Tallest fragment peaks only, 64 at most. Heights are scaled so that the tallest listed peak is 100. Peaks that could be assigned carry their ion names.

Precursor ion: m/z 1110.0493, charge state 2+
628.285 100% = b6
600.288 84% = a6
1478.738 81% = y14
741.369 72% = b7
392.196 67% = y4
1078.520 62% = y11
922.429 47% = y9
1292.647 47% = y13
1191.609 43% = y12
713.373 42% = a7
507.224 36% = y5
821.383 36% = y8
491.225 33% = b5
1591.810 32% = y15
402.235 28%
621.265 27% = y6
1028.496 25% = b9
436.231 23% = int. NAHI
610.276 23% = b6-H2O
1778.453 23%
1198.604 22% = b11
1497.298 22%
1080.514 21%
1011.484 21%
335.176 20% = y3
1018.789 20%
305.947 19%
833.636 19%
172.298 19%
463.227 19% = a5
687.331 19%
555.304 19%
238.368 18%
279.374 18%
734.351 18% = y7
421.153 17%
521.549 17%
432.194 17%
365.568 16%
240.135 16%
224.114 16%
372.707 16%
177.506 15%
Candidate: SAFNAHIWTLGVTSLNDGGMK (prob. 0.99)
Monoisotopic mass: 2218.0841 Da
Share of listed intensity explained: 71%
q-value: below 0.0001
Protein match: Hypothetical lipoprotein (Fjoh_1407, A5FK33)
Protein positions: 296-316
Neutral mass: 2218.084 Da
Order not shown by the fragments: S1-A5, G19-K21

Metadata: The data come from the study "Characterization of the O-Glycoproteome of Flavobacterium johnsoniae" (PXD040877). The sample derives from Flavobacterium johnsoniae UW101. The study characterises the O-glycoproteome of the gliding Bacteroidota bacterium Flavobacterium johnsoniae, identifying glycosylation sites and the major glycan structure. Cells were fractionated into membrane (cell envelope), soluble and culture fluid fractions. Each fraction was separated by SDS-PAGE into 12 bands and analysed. Conditions of this sample: strain: UW101; extract: SDS-PAGE gel bands, trypsin digest. The sample was digested using trypsin. The instrument was Orbitrap Fusion Lumos.